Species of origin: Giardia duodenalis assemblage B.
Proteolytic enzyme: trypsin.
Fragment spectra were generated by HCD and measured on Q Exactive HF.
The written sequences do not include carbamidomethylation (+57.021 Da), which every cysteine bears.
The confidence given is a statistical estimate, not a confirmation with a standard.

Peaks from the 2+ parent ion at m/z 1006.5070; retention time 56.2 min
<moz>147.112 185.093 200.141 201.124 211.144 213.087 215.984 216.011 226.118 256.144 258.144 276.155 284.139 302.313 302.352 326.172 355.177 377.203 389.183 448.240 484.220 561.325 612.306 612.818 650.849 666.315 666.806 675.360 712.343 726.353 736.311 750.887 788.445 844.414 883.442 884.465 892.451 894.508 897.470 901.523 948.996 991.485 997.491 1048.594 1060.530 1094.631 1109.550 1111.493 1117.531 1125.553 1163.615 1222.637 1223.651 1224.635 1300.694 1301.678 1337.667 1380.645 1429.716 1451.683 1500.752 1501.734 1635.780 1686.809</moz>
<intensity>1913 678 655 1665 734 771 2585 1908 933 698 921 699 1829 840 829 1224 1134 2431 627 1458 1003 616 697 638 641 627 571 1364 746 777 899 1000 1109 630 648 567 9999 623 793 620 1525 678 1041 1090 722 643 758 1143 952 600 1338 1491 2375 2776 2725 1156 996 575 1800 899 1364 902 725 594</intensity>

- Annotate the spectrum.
  147.112: y1 +K
276.155: y2 +E
377.203: y3 +T
448.240: y4 +A
561.325: y5 +L
675.360: y6 +N
788.445: y7 +L
901.523: y8 +L
1048.594: y9 +F
1163.615: y10 +D
1300.694: y11 +H
650.849: y11++
1429.716: y12 +E
1500.752: y13 +A
750.887: y13++
892.451: y15++ +PW
948.996: y16++ +L
326.172: b3 +DLP
712.343: b6 +WAE
1111.493: b9 +HDF
1337.667: b11 +LL
1451.683: b12 +N
726.353: b12++
258.144: y2-H2O
883.442: y15-H2O++
201.124: a2
997.491: prec-H2O++
211.144: internal LP
256.144: internal PW-CO
284.139: internal PW
355.177: internal PWA
484.220: internal PWAE

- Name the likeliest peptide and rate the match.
  DLPWAEHDFLLNLATEK - secure, 99%

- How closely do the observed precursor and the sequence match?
  m/z calculated: 1006.5098. Resulting error: -2.8 ppm.

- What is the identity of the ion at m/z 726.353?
  Peak m/z 726.353 -> b12++: the first 12 residues (DLPWAEHDFLLN), charge 2+.

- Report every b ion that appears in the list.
  b3, b6, b9, b11 and b12.

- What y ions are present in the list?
  y1, y2, y3, y4, y5, y6, y7, y8, y9, y10, y11, y12, y13, y15 and y16.